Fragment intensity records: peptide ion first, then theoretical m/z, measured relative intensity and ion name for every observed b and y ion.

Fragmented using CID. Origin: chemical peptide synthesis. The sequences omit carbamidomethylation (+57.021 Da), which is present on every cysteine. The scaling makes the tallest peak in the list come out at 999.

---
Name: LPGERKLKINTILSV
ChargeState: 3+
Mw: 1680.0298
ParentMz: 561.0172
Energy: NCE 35
x: [738.967,782.483,682.425,784.480,735.954,444.282,205.118,922.583,461.795,532.334,500.824,642.922,681.404,431.286,318.202,759.461,575.359,397.208,341.206,794.488,211.144,646.377,887.556,707.443,268.166,1035.667,277.158,1000.640]
abundance: [999,581,417,392,233,104,81,73,63,44,41,40,34,31,24,20,20,20,14,10,9,7,6,6,4,2,2,2]
annotation: ["b13++","b14++","b12++","y14++","y13++","y8++","y2+","b8+","b8++","y5+","y9++","y11++","b6+","y4+","y3+","y7+","b10++","b4+","b6++","b7+","b2+","y6+","y8+","y12++","b3+","b9+","b5++","y9+"]

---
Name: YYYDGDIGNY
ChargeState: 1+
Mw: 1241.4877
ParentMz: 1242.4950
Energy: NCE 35
x: [916.368,890.357,1061.421,753.305,777.273,947.378,638.278,1079.432,490.197,662.246,466.230,605.224,581.257,353.146]
abundance: [999,499,460,447,275,162,72,66,56,50,35,34,26,4]
annotation: ["y8+","b7+","b9+","y7+","b6+","b8+","y6+","y9+","b3+","b5+","y4+","b4+","y5+","y3+"]

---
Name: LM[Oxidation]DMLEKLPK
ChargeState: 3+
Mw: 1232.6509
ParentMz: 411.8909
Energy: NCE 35
x: [487.273,560.791,429.760,244.166,376.154,507.194,614.387,485.345,357.250,544.280,877.416,261.127,495.754,620.278,990.500,727.471,364.239,243.176,147.113,749.321,307.697,858.512,973.539,179.128]
abundance: [999,822,229,126,114,106,85,84,71,54,43,43,43,38,38,36,34,29,27,21,14,7,3,1]
annotation: ["y8++","y9++","y7++","y2+","b3+","b4+","y5+","y4+","y3+","b9++","b7+","b2+","b8++","b5+","b8+","y6+","y6++","y4++","y1+","b6+","y5++","y7+","y8+","y3++"]

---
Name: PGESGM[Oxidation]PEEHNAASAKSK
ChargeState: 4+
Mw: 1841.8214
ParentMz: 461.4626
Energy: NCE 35
x: [634.815,423.546,428.178,520.309,520.575,626.749,591.230,591.346,521.767,575.213,284.124,662.267,662.383,582.597,586.289,780.360,260.658,371.156,433.277,563.590,388.717,305.167,234.145,566.246,155.081,736.844,362.240,296.177,801.308,708.333,776.426,705.783,391.195,217.142,348.181,741.302,672.266,913.485,221.466,848.865,930.351,147.113,457.246]
abundance: [999,487,338,207,207,150,106,106,95,90,64,44,44,43,36,36,33,32,31,23,21,20,19,19,18,17,17,12,11,9,9,7,7,5,4,3,2,2,2,2,1,1,1]
annotation: ["y12++","y12+++","b5+","y5+","y15+++","b12++","b11++","y6+","y10++","b6+","b3+","b13++","y7+","y17+++","y11++","y15++","y5++","b4+","y4+","y16+++","y8++","y9+++","y2+","b17+++","b2+","y14++","y3+","y6++","b8+","y13++","y8+","b14++","y11+++","y4++","y10+++","b15++","b7+","y9+","y7+++","b17++","b9+","y1+","y9++"]

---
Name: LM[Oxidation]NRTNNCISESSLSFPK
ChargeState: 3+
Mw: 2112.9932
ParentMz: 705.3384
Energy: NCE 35
x: [981.489,510.721,765.414,567.263,678.382,862.391,675.300,894.457,591.350,927.444,391.234,610.779,1094.573,478.266,718.816,627.805,632.318,984.451,1020.435,935.925,244.166,860.404,491.248,430.706,1133.519,531.271,746.361,762.333,818.875,792.372,1000.962,547.790,373.684,375.170,870.423,1254.604,261.127,1220.551,296.179,383.211,266.139,1349.594,1436.626]
abundance: [999,311,296,292,291,283,267,236,161,158,148,148,146,144,87,85,83,82,80,74,65,65,63,61,56,50,49,47,40,40,37,35,33,27,25,24,24,16,13,11,8,5,3]
annotation: ["y9+","b8++","y7+","b9++","y6+","b15++","b11++","y8+","y5+","y16++","y3+","b10++","y10+","y4+","b12++","y11++","b5+","b17++","b8+","b16++","y2+","b7+","y9++","b7++","b9+","b4+","b6+","b13++","b14++","y14++","y17++","y10++","b6++","b3+","y15++","y11+","b2+","b10+","y5++","y7++","b4++","b11+","b12+"]